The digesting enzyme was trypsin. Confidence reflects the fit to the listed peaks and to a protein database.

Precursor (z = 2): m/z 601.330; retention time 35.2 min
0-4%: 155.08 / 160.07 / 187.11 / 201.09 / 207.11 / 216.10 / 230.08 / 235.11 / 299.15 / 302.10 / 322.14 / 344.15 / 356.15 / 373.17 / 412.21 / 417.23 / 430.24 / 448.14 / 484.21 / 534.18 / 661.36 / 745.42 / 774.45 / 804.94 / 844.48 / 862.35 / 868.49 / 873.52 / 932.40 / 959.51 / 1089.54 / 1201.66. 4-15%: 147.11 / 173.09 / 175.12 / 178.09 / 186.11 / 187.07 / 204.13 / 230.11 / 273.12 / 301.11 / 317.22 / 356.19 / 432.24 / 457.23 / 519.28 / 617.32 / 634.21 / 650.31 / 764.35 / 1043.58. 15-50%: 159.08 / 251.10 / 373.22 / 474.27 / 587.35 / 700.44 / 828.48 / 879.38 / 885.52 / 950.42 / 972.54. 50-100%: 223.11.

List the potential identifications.
SAASGQLLTPTR, near certain

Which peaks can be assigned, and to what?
{"159.08": "b2", "175.12": "y1", "216.10": "ASG internal", "230.11": "b3", "273.12": "SGQ internal", "344.15": "ASGQ internal", "356.15": "b5-H2O", "356.19": "y3-NH3", "373.22": "y3", "457.23": "y4-NH3", "474.27": "y4", "484.21": "b6-H2O", "587.35": "y5", "700.44": "y6", "828.48": "y7", "868.49": "y8-NH3", "885.52": "y8", "972.54": "y9", "1043.58": "y10"}

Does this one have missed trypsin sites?
It has none.

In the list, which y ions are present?
y1, y3, y4, y5, y6, y7, y8, y9 and y10.

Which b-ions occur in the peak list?
b2 and b3.